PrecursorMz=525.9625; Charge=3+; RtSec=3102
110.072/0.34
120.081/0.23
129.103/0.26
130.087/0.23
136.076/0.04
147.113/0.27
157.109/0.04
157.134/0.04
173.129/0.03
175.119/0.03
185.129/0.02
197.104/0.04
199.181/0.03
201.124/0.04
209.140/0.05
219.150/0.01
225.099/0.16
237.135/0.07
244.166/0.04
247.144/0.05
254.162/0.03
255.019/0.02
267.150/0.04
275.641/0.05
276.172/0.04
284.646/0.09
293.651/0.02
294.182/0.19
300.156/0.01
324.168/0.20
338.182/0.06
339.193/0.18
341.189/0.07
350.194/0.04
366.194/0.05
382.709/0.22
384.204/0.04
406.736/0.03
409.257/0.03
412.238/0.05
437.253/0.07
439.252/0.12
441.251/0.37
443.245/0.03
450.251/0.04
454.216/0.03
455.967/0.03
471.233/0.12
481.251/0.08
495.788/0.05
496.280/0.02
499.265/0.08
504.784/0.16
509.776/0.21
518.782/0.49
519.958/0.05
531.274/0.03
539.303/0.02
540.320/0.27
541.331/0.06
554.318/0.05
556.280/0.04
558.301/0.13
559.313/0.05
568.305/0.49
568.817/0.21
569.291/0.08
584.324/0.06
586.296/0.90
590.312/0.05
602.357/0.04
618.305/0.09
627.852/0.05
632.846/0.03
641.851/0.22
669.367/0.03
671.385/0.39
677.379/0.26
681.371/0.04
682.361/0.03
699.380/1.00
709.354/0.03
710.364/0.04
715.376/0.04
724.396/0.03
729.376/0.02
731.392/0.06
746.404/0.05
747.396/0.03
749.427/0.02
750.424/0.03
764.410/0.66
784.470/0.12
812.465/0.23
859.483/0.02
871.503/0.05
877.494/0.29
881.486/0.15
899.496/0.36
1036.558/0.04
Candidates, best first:
- RPSASSLLSHVFFK, probability 0.99
Elemental formula: C73H114N20O19
Share of listed intensity explained: 79%
Bonds covered: 10 of 13
Protein: STE20-related kinase adapter protein beta (STRADB, Q9C0K7)
Taxon: Homo sapiens
Stretches of unproven order: R1-P2, S3-S5
Ions assigned:
  110.072 Imm-H
  120.081 Imm-F
  129.103 y(1)-H2O
  130.087 y(1)-NH3
  147.113 y(1)
  173.129 int. SL-CO
  197.104 int. SH-CO
  201.124 int. SL
  219.150 int. VF-CO
  225.099 int. SH
  237.135 b(2)-NH3
  247.144 int. VF
  254.162 b(2)
  276.172 y(2)-H2O
  284.646 b(6)-H2O++
  293.651 b(6)++
  294.182 y(2)
  324.168 b(3)-NH3
  338.182 int. LSH
  339.193 y(5)++
  350.194 b(7)++
  382.709 y(6)++
  384.204 int. HVF
  406.736 b(8)++
  437.253 int. LSHV
  439.252 y(7)++
  441.251 y(3)
  450.251 b(9)++
  471.233 int. SHVF
  481.251 b(5)-H2O
  499.265 b(5)
  509.776 b(10)-H2O++
  518.782 b(10)++
  519.958 p-H2O+++
  531.274 int. HVFF
  540.320 y(4)
  558.301 a(6)
  559.313 b(11)-H2O++
  586.296 b(6)
  632.846 b(12)-H2O++
  641.851 b(12)++
  671.385 a(7)
  677.379 y(5)
  681.371 b(7)-H2O
  699.380 b(7)
  746.404 y(6)-H2O
  764.410 y(6)
  784.470 a(8)
  812.465 b(8)
  859.483 y(7)-H2O
  871.503 a(9)
  877.494 y(7)
  881.486 b(9)-H2O
  899.496 b(9)
  1036.558 b(10)

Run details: Taxon: Homo sapiens. Enzyme used for proteolysis: trypsin. The experiment used HCD for fragmentation.